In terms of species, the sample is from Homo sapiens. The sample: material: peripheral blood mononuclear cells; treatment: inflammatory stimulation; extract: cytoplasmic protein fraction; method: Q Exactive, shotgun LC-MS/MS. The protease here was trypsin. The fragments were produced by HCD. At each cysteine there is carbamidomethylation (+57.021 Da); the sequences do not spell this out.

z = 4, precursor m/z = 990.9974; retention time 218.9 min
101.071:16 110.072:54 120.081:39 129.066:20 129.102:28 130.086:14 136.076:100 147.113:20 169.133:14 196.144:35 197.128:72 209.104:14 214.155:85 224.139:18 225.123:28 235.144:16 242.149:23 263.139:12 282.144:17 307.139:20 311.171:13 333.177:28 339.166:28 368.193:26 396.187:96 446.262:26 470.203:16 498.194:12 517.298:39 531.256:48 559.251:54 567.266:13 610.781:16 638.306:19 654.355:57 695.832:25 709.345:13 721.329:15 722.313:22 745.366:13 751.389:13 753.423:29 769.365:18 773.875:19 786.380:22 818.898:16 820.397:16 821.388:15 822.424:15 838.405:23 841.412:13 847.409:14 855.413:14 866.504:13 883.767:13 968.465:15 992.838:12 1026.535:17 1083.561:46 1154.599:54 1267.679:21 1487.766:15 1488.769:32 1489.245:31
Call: QLGGGYYVFPGASHNRFEHSLGVGYLAGCLVHALGEK (very likely)
Calculated mass: 3959.9530 Da | Precursor mass error: +1.9 ppm | Explained intensity: 67% | Protein: Deoxynucleoside triphosphate triphosphohydrolase SAMHD1 (SAMHD1, Q9Y3Z3) | Residues: 149-185 | Observed mass: 3959.960 Da | Order taken from the database: Q1-L2, G3-V8, P10-L21, G22-V23, G24-Y25, G35-E36
Marked peaks: [(147.11, "y1"), (333.18, "y3"), (446.26, "y4"), (517.30, "y5"), (654.36, "y6"), (753.42, "y7"), (866.50, "y8"), (1026.54, "y9"), (1083.56, "y10"), (1154.60, "y11"), (1267.68, "y12"), (1487.77, "y14"), (822.42, "y16++"), (992.84, "y28+++"), (242.15, "b2"), (838.41, "b8"), (129.10, "y1-H2O"), (130.09, "y1-NH3"), (224.14, "b2-H2O"), (225.12, "b2-NH3"), (282.14, "b3-NH3"), (339.17, "b4-NH3"), (396.19, "b5-NH3"), (559.25, "b6-NH3"), (721.33, "b7-H2O"), (722.31, "b7-NH3"), (820.40, "b8-H2O"), (821.39, "b8-NH3"), (101.07, "a1"), (214.16, "a2"), (129.07, "int(GA)"), (209.10, "int(HA)"), (235.14, "int(YV-CO)"), (263.14, "int(YV)"), (110.07, "Imm-H"), (120.08, "Imm-F"), (136.08, "Imm-Y")]